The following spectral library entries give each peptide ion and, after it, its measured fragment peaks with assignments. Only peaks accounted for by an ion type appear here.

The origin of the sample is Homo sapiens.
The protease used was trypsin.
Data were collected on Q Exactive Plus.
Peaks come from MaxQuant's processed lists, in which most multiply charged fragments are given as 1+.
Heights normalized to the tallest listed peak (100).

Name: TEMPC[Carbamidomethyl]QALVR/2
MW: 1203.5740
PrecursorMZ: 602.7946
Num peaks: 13
101.07 2 Imm-Q
102.06 2 Imm-E
104.05 4 Imm-M
175.12 6 y1
203.10 15 a2
229.10 4 MP internal
231.10 39 b2
258.09 2 PC[Carbamidomethyl] internal
362.14 2 b3
586.37 2 y5
746.40 6 y6
843.45 100 y7
974.49 29 y8
Reliability: very high

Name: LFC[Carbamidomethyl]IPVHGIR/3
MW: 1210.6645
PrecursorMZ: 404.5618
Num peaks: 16
120.08 34 Imm-F
133.04 2 Imm-C(cam)
143.12 4 GI-CO internal
171.11 2 GI internal
175.12 7 y1
233.16 18 a2
241.64 6 y4²⁺
246.13 33 C[Carbamidomethyl]I-CO internal
274.12 5 C[Carbamidomethyl]I internal
288.20 6 y2
308.11 13 FC[Carbamidomethyl] internal
345.22 2 y3
482.28 7 y4
581.35 4 y5
678.40 100 y6
791.49 9 y7
Reliability: very high

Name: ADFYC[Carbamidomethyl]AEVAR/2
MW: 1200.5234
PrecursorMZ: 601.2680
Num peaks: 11
120.08 100 Imm-F
136.08 37 Imm-Y
171.11 7 VA internal
175.12 11 y1
187.07 12 b2
334.14 12 b3
345.22 7 y3
474.26 16 y4
545.30 32 y5
705.34 92 y6
868.40 51 y7
Reliability: very high

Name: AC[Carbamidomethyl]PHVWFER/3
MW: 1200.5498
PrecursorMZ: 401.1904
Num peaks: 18
110.07 28 Imm-H
120.08 8 Imm-F
159.09 8 Imm-W
175.12 24 y1
204.08 19 a2
207.12 8 PH-CO internal
209.14 9 HV-CO internal
232.08 15 b2
235.12 62 PH internal
237.13 9 HV internal
334.19 5 PHV internal
451.23 15 y3
637.31 68 y4
736.38 74 y5
873.44 100 y6
970.49 73 y7
1112.50 9 y8-H2O
1130.52 8 y8
Reliability: very high